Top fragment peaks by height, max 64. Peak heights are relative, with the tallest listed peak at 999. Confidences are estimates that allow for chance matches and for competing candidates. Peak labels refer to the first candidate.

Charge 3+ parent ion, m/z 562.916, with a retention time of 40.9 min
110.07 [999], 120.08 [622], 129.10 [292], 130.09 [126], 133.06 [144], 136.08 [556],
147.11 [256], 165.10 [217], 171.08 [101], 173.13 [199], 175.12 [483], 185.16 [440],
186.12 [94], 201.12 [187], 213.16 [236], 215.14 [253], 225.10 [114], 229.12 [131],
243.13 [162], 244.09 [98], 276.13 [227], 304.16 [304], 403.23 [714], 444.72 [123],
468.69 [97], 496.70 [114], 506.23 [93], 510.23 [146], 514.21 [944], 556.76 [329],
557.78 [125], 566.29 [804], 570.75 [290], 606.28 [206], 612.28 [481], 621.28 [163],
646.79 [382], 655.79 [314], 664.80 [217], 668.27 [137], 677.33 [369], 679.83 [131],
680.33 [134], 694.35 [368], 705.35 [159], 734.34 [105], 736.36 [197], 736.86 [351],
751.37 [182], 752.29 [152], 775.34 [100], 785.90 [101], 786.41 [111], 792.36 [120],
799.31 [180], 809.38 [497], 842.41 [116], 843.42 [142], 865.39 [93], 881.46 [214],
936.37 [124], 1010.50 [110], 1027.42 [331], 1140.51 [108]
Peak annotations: y1 +K 147.11, y6 668.27, y7 +M 799.31, y8 +H 936.37, y8^2+ 468.69, y14^2+ 775.34, b2 +HS 225.10, b5 +VGE 510.23, b7 +LQ 751.37, b8^2+ +H 444.72, y1-18 129.10, y1-17 130.09, b7-17 734.34, immonium H 110.07
Suggested sequence: HSVGELQHMMAECSK
Posterior probability: 0.90
Other contenders: -
PTMs: none; Chemical formula: C68H111N21O23S3; Cleavages seen: 7 of 14; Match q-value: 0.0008; Source protein: Carnitine O-palmitoyltransferase 2, mitochondrial (Cpt2, P52825); Position in protein: 523-537; Organism: Mus musculus; Measured neutral mass: 1685.726 Da

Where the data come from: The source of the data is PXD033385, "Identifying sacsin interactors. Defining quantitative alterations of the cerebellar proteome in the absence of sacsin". Species listed for the study: Homo sapiens and Mus musculus. Experimental condition: strain: C57BL/6; material: cerebellum; genotype: wild type; extract: whole tissue lysate (8 M urea); method: Orbitrap Exploris 480. Proteolysis was carried out with trypsin. Method used for fragmentation: HCD.